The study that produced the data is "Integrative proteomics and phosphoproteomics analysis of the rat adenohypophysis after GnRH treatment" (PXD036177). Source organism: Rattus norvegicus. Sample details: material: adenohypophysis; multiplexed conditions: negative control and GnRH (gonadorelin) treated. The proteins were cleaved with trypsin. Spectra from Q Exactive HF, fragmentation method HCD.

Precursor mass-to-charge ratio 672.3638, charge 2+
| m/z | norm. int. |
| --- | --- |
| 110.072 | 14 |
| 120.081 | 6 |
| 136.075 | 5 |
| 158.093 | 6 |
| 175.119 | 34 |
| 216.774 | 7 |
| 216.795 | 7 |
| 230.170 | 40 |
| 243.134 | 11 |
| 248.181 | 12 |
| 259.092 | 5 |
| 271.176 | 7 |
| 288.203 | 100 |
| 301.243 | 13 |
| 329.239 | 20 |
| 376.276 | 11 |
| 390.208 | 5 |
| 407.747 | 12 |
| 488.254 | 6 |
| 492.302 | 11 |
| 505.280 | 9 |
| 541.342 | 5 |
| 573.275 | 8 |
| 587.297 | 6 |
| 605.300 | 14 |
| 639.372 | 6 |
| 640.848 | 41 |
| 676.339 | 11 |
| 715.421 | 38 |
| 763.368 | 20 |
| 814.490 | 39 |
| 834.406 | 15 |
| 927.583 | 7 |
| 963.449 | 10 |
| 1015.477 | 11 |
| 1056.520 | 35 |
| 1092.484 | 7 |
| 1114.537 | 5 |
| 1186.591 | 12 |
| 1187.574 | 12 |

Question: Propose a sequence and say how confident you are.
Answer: (+229.16)-VYFTSNDIR
Est. probability: 99%

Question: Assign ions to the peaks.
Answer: 175.12 (y1); 288.20 (y2); 1015.48 (y8); 329.24 (b1); 492.30 (b2); 639.37 (b3); 1056.52 (b7); 158.09 (y1-NH3); 271.18 (y2-NH3); 834.41 (y7-H2O); 301.24 (a1); 120.08 (immonium F); 136.08 (immonium Y); 230.17 (tag ion)

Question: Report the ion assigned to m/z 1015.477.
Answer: m/z 1015.477 = y8; the last 8 residues (YFTSNDIR), charge 1+.

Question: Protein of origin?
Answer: Coxsackie virus and adenovirus receptor-like 1 (Cxadrl1, G3V9H2), residues 217 to 225.

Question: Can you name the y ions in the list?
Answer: y1, y2 and y8.

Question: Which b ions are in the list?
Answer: b1, b2, b3 and b7.